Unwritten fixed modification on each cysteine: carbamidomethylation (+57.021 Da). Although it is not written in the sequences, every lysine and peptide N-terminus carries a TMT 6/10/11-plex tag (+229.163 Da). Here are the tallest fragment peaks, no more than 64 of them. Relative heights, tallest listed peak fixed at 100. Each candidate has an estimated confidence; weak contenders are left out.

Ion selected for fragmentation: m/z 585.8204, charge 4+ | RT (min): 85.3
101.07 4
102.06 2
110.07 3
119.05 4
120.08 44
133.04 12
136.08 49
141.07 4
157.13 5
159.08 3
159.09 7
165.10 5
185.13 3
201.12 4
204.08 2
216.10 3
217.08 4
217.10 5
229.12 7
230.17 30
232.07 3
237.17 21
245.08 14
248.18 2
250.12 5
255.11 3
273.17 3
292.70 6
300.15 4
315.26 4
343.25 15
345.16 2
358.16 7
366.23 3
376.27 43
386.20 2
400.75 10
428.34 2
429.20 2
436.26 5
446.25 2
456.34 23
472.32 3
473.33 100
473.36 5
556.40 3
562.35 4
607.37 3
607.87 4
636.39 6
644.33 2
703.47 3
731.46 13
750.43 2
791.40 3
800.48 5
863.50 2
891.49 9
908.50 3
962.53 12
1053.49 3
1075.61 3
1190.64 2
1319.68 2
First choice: LIQFCAIDELGTNYPK - 99%
Modified residues: only the fixed ones
Chemical formula: C101[13C]8H172N22[15N]2O30S
Monoisotopic mass: 2339.2601 Da
Precursor mass error: -3.2 ppm
Share of listed intensity explained: 83%
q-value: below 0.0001
Residues the ladder does not order: Q3-F4, G11-T12
Labelled peaks:
101.07  imm. Q
102.06  imm. E
120.08  imm. F
133.04  imm. C(cam)
136.08  imm. Y
141.07  int GT-H2O
157.13  int AI-CO
159.08  int GT
185.13  int AI
201.12  int ID-CO
204.08  int CA-CO
216.10  int TN
217.08  int DE-CO
229.12  int ID
230.17  cleaved tag
232.07  int CA
237.17  y2^2
245.08  int DE
300.15  int AID
315.26  a1
343.25  b1
345.16  int CAI
358.16  int IDE
376.27  y1
386.20  int LGTN
428.34  a2
429.20  int AIDE
456.34  b2
473.33  y2
556.40  a3
636.39  y3
703.47  a4
731.46  b4
750.43  y4
863.50  a5
891.49  b5
908.50  y6
962.53  b6
1075.61  b7
1190.64  b8
1319.68  b9

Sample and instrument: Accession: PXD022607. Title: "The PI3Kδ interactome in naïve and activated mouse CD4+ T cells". The sample analysed here came from Mus musculus. Sample conditions: material: CD4+ T cell blasts; extract: streptavidin affinity purification; mixed: p110δ-AviTag vs control pull-down, unstimulated vs TCR-stimulated. Peptides were produced with trypsin as the protease. These are HCD spectra acquired on Q Exactive Plus.